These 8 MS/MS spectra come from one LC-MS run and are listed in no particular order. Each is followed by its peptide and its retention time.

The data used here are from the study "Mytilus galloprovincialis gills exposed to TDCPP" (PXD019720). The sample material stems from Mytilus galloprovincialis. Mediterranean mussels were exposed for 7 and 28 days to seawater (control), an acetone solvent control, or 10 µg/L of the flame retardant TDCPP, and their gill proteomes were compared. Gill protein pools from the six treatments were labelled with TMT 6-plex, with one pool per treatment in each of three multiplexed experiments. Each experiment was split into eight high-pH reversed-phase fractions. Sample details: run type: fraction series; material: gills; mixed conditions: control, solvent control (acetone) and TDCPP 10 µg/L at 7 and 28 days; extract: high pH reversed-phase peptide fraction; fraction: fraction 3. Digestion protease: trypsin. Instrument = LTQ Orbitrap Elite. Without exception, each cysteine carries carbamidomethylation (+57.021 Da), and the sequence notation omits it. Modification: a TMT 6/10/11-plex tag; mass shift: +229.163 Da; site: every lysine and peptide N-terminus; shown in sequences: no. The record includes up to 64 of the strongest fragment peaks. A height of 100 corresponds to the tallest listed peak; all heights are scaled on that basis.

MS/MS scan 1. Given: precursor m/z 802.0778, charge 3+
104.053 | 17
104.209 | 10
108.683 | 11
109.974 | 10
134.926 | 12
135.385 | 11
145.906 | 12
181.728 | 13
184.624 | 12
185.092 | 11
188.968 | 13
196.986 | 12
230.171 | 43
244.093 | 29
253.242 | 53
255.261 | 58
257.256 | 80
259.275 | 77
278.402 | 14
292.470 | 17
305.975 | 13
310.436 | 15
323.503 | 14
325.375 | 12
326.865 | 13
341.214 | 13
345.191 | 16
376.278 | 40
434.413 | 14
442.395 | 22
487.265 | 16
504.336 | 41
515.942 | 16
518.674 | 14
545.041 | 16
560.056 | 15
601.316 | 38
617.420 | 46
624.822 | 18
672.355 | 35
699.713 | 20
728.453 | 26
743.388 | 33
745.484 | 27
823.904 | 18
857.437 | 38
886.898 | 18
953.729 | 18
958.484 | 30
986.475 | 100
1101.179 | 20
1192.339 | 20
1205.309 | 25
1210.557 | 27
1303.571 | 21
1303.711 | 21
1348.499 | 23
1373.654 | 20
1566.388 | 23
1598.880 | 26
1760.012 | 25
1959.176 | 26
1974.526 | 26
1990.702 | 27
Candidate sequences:
#1 QQDAANEMADQIDQLQK (0.99)
Identified fragments:
b7: 986.48
y3: 617.42
cleaved tag: 230.17
y2: 504.34
y1: 376.28
b6: 857.44
b3: 601.32
b4: 672.36
b5: 743.39
a7: 958.48
y4: 745.48
y4-NH3: 728.45
b10: 1303.57
imm(M): 104.05
Retention time: 141.7 min

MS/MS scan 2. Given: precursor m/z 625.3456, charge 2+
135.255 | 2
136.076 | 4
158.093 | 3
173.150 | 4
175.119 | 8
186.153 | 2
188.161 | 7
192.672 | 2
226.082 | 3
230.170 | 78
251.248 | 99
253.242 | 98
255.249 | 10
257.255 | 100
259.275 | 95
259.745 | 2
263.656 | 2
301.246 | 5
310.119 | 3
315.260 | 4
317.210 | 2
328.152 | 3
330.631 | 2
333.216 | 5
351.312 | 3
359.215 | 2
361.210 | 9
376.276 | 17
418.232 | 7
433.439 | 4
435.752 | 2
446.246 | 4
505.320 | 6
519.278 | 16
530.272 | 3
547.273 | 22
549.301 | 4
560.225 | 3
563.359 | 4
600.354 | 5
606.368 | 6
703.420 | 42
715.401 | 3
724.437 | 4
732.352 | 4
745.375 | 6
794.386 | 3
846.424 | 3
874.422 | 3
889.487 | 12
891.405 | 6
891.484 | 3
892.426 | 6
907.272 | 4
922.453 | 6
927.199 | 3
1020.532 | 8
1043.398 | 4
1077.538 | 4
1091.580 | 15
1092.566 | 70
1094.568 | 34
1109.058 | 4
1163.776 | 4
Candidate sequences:
#1 MGEPTEK (0.99)
Identified fragments:
cleaved tag: 230.17
y4: 703.42
b3: 547.27
y1: 376.28
a3: 519.28
y6: 889.49
b1: 361.21
b2: 418.23
y3: 606.37
b5: 745.38
y2: 505.32
a1: 333.22
a6: 846.42
b6: 874.42
Retention time: 64.5 min

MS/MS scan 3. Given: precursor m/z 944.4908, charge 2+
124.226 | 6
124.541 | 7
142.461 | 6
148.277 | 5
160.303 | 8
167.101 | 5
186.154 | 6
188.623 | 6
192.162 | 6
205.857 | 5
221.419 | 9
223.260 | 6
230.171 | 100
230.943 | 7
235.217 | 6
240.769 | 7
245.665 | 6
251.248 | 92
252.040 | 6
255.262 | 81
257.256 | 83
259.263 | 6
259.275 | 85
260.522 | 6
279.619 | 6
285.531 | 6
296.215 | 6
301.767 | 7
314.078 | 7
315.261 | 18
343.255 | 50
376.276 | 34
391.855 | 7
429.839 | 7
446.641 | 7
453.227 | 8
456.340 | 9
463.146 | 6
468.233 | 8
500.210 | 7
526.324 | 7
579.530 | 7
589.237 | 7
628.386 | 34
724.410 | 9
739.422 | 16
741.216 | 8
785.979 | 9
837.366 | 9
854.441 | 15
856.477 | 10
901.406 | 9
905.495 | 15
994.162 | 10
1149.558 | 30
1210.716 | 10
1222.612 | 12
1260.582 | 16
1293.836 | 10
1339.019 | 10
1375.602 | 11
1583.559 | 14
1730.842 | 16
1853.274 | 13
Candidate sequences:
#1 LIGDYNEDTFDK (0.99)
Identified fragments:
cleaved tag: 230.17
b1: 343.26
b4: 628.39
y1: 376.28
b8: 1149.56
a1: 315.26
y8: 1260.58
y4: 739.42
b6: 905.50
y5: 854.44
y9: 1375.60
b2: 456.34
Retention time: 147.1 min

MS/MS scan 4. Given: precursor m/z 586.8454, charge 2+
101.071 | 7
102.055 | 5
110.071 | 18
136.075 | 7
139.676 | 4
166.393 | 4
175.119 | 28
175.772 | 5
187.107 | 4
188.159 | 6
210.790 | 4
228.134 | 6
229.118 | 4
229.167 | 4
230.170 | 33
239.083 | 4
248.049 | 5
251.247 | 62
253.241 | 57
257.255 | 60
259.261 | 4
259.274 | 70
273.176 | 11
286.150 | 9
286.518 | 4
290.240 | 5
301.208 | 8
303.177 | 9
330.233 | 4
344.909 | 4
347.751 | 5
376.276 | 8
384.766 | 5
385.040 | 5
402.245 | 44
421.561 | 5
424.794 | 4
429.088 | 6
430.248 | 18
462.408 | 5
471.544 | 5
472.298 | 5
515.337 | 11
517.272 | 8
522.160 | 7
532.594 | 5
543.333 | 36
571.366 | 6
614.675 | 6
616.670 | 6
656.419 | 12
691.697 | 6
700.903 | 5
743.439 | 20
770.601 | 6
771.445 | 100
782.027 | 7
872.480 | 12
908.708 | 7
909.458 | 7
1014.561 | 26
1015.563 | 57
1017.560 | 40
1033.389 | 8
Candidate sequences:
#1 AELIDVQR (0.99)
Identified fragments:
b5: 771.45
y3: 402.25
b3: 543.33
cleaved tag: 230.17
y1: 175.12
y6: 743.44
b2: 430.25
y7: 872.48
b4: 656.42
a3: 515.34
y2-NH3: 286.15
y2: 303.18
y4: 517.27
b1: 301.21
imm(Q): 101.07
imm(E): 102.06
Retention time: 96.3 min

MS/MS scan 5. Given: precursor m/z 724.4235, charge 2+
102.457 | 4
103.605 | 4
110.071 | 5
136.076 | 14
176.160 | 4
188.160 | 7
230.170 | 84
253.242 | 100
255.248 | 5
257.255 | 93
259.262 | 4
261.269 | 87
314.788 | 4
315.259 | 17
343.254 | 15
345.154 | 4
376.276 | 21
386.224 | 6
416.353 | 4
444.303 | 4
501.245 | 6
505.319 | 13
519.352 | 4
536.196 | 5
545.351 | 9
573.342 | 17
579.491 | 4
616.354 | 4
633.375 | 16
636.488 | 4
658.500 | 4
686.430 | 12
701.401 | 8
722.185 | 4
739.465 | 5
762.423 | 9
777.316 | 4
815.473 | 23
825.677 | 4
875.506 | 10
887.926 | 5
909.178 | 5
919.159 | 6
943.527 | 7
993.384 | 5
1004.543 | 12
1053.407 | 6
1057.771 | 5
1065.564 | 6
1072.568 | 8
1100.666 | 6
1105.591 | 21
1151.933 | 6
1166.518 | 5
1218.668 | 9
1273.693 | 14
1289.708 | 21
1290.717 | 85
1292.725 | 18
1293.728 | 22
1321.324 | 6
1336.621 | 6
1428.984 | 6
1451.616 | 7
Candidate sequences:
#1 ITELEQEK (0.99)
Identified fragments:
cleaved tag: 230.17
b5: 815.47
y7: 1105.59
y1: 376.28
a1: 315.26
b3: 573.34
y3: 633.38
b1: 343.25
y2: 505.32
b4: 686.43
y6: 1004.54
y5: 875.51
y4: 762.42
a3: 545.35
b7: 1072.57
b6: 943.53
b2: 444.30
y3-NH3: 616.35
Retention time: 108.3 min

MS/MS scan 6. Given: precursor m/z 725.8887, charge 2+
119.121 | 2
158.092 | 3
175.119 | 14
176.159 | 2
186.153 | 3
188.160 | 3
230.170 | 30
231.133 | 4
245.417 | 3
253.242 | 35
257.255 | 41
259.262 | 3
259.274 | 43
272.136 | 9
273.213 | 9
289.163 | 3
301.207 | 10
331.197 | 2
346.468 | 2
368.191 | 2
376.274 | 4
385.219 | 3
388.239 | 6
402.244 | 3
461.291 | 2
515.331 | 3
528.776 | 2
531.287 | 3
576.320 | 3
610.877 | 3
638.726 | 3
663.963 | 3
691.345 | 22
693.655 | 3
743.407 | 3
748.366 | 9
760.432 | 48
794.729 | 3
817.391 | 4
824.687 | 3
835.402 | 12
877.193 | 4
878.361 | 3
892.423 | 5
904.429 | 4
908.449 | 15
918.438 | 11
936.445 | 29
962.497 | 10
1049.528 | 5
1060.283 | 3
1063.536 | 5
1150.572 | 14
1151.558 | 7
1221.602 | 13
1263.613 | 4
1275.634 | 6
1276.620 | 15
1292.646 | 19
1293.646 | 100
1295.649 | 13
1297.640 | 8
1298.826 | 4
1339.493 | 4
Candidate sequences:
#1 ASTSDGSTILNR (0.99)
Identified fragments:
y7: 760.43
cleaved tag: 230.17
b8: 936.45
b5: 691.35
a8: 908.45
y1: 175.12
y11: 1150.57
b7: 835.40
b8-H2O: 918.44
y9: 962.50
b1: 301.21
b6: 748.37
a1: 273.21
y2-NH3: 272.14
b2: 388.24
b9: 1049.53
y10: 1063.54
b7-H2O: 817.39
y2: 289.16
y7-NH3: 743.41
y1-NH3: 158.09
y3: 402.24
b4: 576.32
y3-NH3: 385.22
y4: 515.33
a3: 461.29
Retention time: 70.5 min

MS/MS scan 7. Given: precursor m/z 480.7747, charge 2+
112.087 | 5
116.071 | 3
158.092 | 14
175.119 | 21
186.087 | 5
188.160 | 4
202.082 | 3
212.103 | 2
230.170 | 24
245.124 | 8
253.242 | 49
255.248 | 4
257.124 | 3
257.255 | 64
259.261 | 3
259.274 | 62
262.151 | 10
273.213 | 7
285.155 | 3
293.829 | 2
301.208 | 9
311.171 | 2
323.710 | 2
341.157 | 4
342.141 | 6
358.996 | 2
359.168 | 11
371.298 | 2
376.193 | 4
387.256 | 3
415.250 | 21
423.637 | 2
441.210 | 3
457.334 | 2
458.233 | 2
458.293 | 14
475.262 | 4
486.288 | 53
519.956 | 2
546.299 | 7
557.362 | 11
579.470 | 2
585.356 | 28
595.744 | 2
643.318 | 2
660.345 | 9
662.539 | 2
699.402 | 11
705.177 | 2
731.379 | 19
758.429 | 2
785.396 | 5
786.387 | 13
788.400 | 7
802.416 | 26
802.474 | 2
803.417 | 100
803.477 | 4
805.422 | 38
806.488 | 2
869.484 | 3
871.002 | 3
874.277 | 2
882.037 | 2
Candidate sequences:
#1 ANAVNSR (0.99)
Identified fragments:
b3: 486.29
b4: 585.36
cleaved tag: 230.17
y1: 175.12
b2: 415.25
a3: 458.29
y1-NH3: 158.09
a4: 557.36
b5: 699.40
y3-NH3: 359.17
y2: 262.15
b1: 301.21
y6: 660.35
y2-NH3: 245.12
y5: 546.30
a1: 273.21
imm(R-NH3): 112.09
y4: 475.26
y3: 376.19
a2: 387.26
int(NAV): 285.16
y6-NH3: 643.32
y4-NH3: 458.23
Retention time: 21.1 min

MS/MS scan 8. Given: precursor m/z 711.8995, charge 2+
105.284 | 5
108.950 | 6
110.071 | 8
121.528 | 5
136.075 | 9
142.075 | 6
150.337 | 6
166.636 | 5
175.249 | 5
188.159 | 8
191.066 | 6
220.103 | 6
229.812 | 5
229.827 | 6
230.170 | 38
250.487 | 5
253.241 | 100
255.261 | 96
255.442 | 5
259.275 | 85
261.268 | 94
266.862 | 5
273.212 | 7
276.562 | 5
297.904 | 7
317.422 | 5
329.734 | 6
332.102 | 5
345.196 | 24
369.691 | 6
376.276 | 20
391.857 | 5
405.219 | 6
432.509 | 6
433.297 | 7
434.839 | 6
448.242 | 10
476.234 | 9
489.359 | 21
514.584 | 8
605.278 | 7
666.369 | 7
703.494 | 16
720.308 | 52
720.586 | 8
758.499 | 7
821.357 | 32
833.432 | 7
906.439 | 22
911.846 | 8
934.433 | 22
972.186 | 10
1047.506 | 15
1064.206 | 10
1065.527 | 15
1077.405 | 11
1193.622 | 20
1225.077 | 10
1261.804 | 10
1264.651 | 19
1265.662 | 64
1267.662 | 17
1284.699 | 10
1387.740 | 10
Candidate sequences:
#1 DMEDTILK (0.99)
Identified fragments:
b4: 720.31
cleaved tag: 230.17
b5: 821.36
b1: 345.20
b6: 934.43
a6: 906.44
y2: 489.36
y1: 376.28
y4: 703.49
b7: 1047.51
a2: 448.24
b2: 476.23
b3: 605.28
Retention time: 123.2 min